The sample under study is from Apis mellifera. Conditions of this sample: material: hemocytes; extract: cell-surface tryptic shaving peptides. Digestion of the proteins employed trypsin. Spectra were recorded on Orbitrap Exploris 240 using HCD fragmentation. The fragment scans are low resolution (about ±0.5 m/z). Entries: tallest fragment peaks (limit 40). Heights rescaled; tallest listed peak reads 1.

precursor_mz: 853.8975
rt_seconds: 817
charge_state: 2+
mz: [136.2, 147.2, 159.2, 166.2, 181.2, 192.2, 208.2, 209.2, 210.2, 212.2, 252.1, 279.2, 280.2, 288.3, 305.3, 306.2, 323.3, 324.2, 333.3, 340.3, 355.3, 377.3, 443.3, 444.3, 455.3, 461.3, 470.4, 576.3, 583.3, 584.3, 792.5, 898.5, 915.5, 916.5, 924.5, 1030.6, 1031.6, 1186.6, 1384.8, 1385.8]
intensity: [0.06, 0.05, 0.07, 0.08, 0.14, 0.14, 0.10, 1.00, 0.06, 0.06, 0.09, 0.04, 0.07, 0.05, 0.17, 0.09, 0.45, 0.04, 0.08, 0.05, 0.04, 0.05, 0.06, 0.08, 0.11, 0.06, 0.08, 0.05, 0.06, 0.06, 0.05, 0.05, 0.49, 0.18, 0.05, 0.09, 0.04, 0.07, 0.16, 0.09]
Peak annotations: 147.2 is y1, 333.3 is y2, 461.3 is y3, 576.3 is y4, 915.5 is y7, 1030.6 is y8, 1186.6 is y10, 1384.8 is y12, 209.2 is b2, 323.3 is b3, 792.5 is b8, 443.3 is y3-H2O, 444.3 is y3-NH3, 898.5 is y7-NH3, 192.2 is b2-NH3, 305.3 is b3-H2O, 181.2 is a2, 159.2 is imm. W, 916.5 is y7+i, 1031.6 is y8+i, 1385.8 is y12+i
Putative peptide: AHNPTGVDPNQDQWK
Estimated confidence: 99%
Molecular formula: C73H107N23O25 | Calculated monoisotopic mass: 1705.7808 Da | Precursor mass error: -0.2 ppm | Matched intensity: 74% | Backbone bonds with an ion: 9 of 14 | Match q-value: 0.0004 | Protein match: Aspartate aminotransferase (412675, A0A7M7R6C8) | Taxon: Apis mellifera | Neutral mass: 1705.780 Da | Peptide ends: one end was not made by the enzyme | Order not shown by the fragments: A1-H2, P4-T5, G6-V7, P9-Q11